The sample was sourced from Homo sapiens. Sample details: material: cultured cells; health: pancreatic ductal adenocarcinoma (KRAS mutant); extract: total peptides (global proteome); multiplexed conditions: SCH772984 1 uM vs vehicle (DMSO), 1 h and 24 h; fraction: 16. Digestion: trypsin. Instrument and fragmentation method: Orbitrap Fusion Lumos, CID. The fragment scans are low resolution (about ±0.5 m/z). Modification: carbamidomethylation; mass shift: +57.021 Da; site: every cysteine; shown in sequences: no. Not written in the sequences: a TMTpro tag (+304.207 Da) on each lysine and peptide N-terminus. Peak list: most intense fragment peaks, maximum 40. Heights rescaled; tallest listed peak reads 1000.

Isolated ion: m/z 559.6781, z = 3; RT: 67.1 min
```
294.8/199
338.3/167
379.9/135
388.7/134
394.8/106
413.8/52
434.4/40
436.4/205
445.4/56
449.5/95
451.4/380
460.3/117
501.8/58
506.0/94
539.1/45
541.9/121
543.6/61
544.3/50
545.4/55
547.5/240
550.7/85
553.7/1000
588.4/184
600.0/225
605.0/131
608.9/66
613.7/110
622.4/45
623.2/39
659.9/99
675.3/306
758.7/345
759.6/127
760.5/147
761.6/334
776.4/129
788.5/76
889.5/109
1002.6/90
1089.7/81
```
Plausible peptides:
  EIQTLLSHK [secure]
Mods: only the fixed ones
Elemental formula: C63[13C]14H131N15[15N]4O21
Monoisotopic mass: 1676.0118 Da
Precursor error: +0.4 ppm
Share of listed intensity explained: 58%
Bonds covered: 4 of 8
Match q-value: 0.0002
Species: Homo sapiens
Neutral mass: 1676.012 Da
Assigned peaks: 294.8 is y2²⁺, 338.3 is y3²⁺ or b3²⁺, 379.9 is b4-H2O²⁺, 388.7 is b4²⁺, 394.8 is y4²⁺, 436.4 is b5-H2O²⁺, 445.4 is b5²⁺, 451.4 is y1 or y5²⁺, 545.4 is b7²⁺, 553.7 is precursor-H2O³⁺, 588.4 is y2, 605.0 is b8-H2O²⁺, 622.4 is y8²⁺, 675.3 is y3 or b3, 776.4 is b4, 788.5 is y4, 889.5 is b5, 1002.6 is b6 or y6, 1089.7 is b7